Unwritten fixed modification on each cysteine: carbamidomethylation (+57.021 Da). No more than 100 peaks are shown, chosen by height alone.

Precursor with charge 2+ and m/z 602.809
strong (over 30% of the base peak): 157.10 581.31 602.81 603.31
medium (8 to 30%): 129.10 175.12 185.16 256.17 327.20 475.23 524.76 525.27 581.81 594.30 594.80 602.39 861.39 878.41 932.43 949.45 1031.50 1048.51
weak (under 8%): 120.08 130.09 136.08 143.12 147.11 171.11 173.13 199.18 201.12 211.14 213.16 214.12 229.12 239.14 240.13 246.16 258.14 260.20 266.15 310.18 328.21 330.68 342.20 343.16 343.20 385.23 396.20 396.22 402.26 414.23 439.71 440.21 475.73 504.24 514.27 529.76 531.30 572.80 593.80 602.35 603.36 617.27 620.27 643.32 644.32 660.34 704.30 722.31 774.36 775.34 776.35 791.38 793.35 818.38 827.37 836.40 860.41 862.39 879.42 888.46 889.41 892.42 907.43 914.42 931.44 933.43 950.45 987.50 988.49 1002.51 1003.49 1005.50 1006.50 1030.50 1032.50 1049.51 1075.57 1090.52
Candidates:
* (carb)-LVASMEEARR - confident, 99%
Chemical formula: C48H85N17O17S
Calculated mass: 1203.6030 Da
Matched intensity: 71%
Bonds covered: 8 of 9
From protein: Plectin (PLEC, Q15149)
Residues: 2685-2694
Taxon: Homo sapiens
Observed mass: 1203.603 Da
Order not fixed by the main ion series: A8-R9
Identified fragments: a(1) (129.10); VA-CO internal (143.12); b(1) (157.10); VA internal (171.11); y(1) (175.12); VAS-H2O internal (240.13); b(2) (256.17); VAS internal (258.14); b(3) (327.20); b(3) M+1 (328.21); y(5)^2 (330.68); y(3)-NH3 (385.23); y(6)^2 (396.20); b(4)-H2O (396.22); y(3) (402.26); b(4) (414.23); y(7)^2 (439.71); y(7)^2 M+1 (440.21); y(8)^2 (475.23); y(8)^2 M+1 (475.73); y(4)-NH3 (514.27); y(9)^2 (524.76); y(9)^2 M+1 (525.27); y(4) (531.30); prec-H2O^2 (593.80); prec-NH3^2 (594.30); prec-NH3^2 M+1 (594.80); prec^2 (602.81); prec^2 M+1 (603.31); y(5)-NH3 (643.32); y(5)-NH3 M+1 (644.32); y(5) (660.34); y(6)-NH3 (774.36); y(6) (791.38); y(7)-H2O (860.41); y(7)-NH3 (861.39); y(7)-NH3 M+1 (862.39); y(7) (878.41); y(7) M+1 (879.42); y(8)-H2O (931.44); y(8)-NH3 (932.43); y(8)-NH3 M+1 (933.43); y(8) (949.45); y(8) M+1 (950.45); b(9) (1030.50); y(9)-NH3 (1031.50); y(9)-NH3 M+1 (1032.50); y(9) (1048.51); y(9) M+1 (1049.51)

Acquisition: The sample originates from Homo sapiens. Sample details: clinical group: histologically normal; time: adult; material: CD4+ T cells; extract: basic reversed-phase peptide fractionation; method: basic reversed-phase fractionation, LTQ Orbitrap Elite; fraction: 01. The proteins had been digested by trypsin. These are HCD spectra.